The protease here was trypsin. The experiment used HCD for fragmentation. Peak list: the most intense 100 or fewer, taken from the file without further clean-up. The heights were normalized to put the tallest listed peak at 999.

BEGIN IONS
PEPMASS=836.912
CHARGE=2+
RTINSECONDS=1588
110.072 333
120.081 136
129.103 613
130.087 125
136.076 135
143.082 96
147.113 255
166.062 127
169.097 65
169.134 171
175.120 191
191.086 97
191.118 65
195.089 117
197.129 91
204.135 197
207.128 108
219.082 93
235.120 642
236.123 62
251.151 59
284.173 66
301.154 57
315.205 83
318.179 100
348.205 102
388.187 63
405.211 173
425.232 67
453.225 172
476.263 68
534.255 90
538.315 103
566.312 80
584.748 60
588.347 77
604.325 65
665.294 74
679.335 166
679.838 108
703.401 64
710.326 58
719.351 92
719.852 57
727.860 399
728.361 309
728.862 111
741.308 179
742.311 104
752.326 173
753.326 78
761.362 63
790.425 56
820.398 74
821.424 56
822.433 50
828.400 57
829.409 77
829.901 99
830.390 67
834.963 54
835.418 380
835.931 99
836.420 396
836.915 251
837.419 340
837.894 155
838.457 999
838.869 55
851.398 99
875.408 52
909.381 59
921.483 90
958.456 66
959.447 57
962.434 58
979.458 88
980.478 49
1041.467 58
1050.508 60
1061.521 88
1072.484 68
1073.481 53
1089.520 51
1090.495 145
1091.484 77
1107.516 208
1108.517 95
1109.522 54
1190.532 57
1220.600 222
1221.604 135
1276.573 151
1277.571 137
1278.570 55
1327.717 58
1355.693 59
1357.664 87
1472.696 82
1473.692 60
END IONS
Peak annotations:
147.113  y1
204.135  y2
318.179  y3
405.211  y4
534.255  y5
665.294  y6
752.326  y7
851.398  y8
979.458  y9
1107.516  y10
1220.600  y11
1357.664  y12
679.335  y12^2
727.860  y13^2
453.225  b4
566.312  b5
129.103  y1-18
130.087  y1-17
301.154  y3-17
388.187  y4-17
962.434  y9-17
1090.495  y10-17
719.351  y13-17^2
191.118  a2
425.232  a4
538.315  a5
828.400  precursor-17^2
836.915  precursor^2
169.097  internal AP
191.086  internal SM-28
219.082  internal SM
235.120  internal PH
251.151  internal HI
348.205  internal PHI
476.263  internal PHIQ
604.325  internal PHIQQ
110.072  immonium H
120.081  immonium F
236.123  internal PH isotope
679.838  y12^2 isotope
719.852  y13-17^2 isotope
728.361  y13^2 isotope
728.862  y13^2 2nd isotope
753.326  y7 isotope
837.419  precursor^2 isotope
1108.517  y10 isotope
1109.522  y10 2nd isotope
1221.604  y11 isotope
Peptide: FAPHIQQVSMESNGK (very high)
Modified residues: none
Calculated mass: 1671.8039 Da
Share of listed intensity explained: 55%
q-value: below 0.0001
Neutral mass: 1671.809 Da